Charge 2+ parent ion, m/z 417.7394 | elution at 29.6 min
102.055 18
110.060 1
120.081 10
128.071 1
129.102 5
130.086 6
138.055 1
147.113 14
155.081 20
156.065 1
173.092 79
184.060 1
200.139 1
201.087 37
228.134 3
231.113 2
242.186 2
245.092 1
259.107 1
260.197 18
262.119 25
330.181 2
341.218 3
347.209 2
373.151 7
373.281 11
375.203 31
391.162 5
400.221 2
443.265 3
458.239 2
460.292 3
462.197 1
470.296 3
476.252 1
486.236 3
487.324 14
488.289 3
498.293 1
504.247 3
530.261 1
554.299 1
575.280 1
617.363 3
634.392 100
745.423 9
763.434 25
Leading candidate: AQ(+0.98)FNLLK
Conf.: 99%
Calculated mass: 833.4647 Da; Error: -0.5 ppm; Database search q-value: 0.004; Observed mass: 833.464 Da
What each peak is: 120.08: imm. F; 129.10: y1-H2O; 130.09: y1-NH3; 147.11: y1; 173.09: a2; 184.06: b2-NH3; 200.14: internal NL-CO; 201.09: b2; 228.13: internal NL; 242.19: y2-H2O; 260.20: y2; 262.12: internal FN; 341.22: internal NLL; 373.28: y3; 375.20: internal FNL; 391.16: internal Q(+0.98)FN; 462.20: b4; 470.30: y4-NH3; 487.32: y4; 488.29: internal FNLL; 504.25: internal Q(+0.98)FNL; 575.28: b5; 617.36: y5-NH3; 634.39: y5; 763.43: y6

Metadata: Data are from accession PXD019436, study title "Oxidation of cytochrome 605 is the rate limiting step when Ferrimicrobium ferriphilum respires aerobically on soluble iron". The sample was obtained from Ferrimicrobium acidiphilum DSM 19497. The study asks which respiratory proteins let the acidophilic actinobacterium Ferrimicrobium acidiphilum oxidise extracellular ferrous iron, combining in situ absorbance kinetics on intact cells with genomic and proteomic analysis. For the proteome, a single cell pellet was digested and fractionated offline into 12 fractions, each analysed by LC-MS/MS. Sample details: strain: DSM 19497; material: cells. For digestion, trypsin was used. MS instrument: Orbitrap Fusion | fragmentation: HCD.